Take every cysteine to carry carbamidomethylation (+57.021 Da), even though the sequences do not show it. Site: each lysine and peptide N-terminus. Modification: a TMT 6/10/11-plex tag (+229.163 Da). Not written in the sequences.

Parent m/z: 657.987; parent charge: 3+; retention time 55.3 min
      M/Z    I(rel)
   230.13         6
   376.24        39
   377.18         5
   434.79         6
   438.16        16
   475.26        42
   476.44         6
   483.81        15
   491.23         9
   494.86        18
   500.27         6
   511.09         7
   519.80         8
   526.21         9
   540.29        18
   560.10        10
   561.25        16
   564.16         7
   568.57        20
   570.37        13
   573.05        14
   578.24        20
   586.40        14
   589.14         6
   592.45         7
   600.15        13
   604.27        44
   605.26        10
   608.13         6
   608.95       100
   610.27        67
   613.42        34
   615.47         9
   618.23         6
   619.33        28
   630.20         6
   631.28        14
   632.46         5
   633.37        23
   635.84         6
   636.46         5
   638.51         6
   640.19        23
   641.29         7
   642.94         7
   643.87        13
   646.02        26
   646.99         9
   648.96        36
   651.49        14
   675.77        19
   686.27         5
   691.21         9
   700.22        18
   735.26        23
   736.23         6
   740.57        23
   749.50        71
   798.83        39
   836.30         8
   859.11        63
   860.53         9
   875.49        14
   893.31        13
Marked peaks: y1 +K (376.24), y2 +V (475.26), y3 +E (604.27), y4 +M (735.26), y5 +T (836.30), y6 +G (893.31), b7^2+ (483.81), b8^2+ +L (540.29), b9^2+ +G (568.57), b10^2+ +T (619.33), b12^2+ +ME (749.50), b13^2+ +V (798.83), y6-18 (875.49), b4-18 (564.16), b7-98^2+ (434.79), b8-98^2+ (491.23), b9-98^2+ (519.80), b10-98^2+ (570.37), b10-18^2+ (610.27), b11-98^2+ (635.84), b11-18^2+ (675.77), b12-98^2+ (700.22), y1 isotope (377.18), y2 isotope (476.44), y3 isotope (605.26), y4 isotope (736.23)
Best candidate: HGASS(ph)GCLGTMEVK
How sure: likely, 70%
Could also be: HGAS(ph)SGCLGTMEVK - long shot, 30%
Protein match: Partitioning defective 6 homolog beta (Pard6b, Q9JK83)
Location: 7-20
Observed mass: 1970.939 Da

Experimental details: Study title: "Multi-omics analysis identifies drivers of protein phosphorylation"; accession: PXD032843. Sample organism: Mus musculus. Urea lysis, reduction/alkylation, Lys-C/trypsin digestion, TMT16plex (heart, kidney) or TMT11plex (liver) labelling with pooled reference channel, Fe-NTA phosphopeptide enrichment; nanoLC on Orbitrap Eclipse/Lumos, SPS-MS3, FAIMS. Experimental condition: strain: Collaborative Cross strains (mixed in multiplex); material: liver; treatment: fasted 6 hours; extract: Fe-NTA phosphopeptide enrichment; multiplexed samples: male and female mice of 58 Collaborative Cross strains plus pooled reference. Digestion of the proteins employed trypsin. The fragments were produced by CID. Fragment m/z values are accurate only to about 0.5.